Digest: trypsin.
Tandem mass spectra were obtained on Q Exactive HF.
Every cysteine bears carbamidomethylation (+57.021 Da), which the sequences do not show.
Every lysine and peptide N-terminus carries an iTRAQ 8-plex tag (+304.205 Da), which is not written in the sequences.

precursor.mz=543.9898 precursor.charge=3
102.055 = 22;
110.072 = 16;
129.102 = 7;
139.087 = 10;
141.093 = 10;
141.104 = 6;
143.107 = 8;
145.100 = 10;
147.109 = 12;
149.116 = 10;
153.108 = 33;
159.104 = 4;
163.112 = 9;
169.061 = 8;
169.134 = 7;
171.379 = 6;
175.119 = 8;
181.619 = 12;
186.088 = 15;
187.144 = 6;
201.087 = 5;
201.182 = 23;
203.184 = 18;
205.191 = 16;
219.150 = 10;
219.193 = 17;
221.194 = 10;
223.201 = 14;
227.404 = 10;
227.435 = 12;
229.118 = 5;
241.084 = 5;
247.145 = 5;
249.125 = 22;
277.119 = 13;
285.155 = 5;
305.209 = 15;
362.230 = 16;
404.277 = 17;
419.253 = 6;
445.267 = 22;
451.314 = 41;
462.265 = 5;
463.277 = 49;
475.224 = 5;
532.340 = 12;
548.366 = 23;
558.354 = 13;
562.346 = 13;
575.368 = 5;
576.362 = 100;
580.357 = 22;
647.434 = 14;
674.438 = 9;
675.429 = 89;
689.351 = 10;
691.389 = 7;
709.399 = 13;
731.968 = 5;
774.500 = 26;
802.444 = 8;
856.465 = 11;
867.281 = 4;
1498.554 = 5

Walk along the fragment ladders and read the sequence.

Precursor at m/z 543.9898 and 3+, hence neutral mass 1628.948 Da.

Here is the y series, read from the C-terminus and starting from water plus a proton (19.018):
y1 451.314: +432.296 = K(+304.21)
y2 580.357: +129.043 = E
y3 709.399: +129.042 = E
y4 856.465: +147.066 = F
MH+ exceeds the last y ion by 773.49, corresponding to a gap, not read here

b ladder as read from the N-terminus, with a proton (1.007) as the base:
b1 362.230: +361.223 = G with the terminal +304.21
b2 463.277: +101.047 = T
b3 576.362: +113.085 = L/I
b4 675.429: +99.067 = V
b5 774.500: +99.071 = V

The peptide GTLVVFEEK is the match, with a theoretical mass of 1628.960 Da. These steps cannot tell L from I.

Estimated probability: 99%
Ions assigned: [(451.31, "y1"), (580.36, "y2"), (709.40, "y3"), (856.47, "y4"), (362.23, "b1"), (463.28, "b2"), (576.36, "b3"), (675.43, "b4"), (774.50, "b5"), (562.35, "y2-H2O"), (691.39, "y3-H2O"), (445.27, "b2-H2O"), (558.35, "b3-H2O"), (548.37, "a3"), (647.43, "a4"), (102.06, "imm(E)"), (305.21, "cleaved tag")]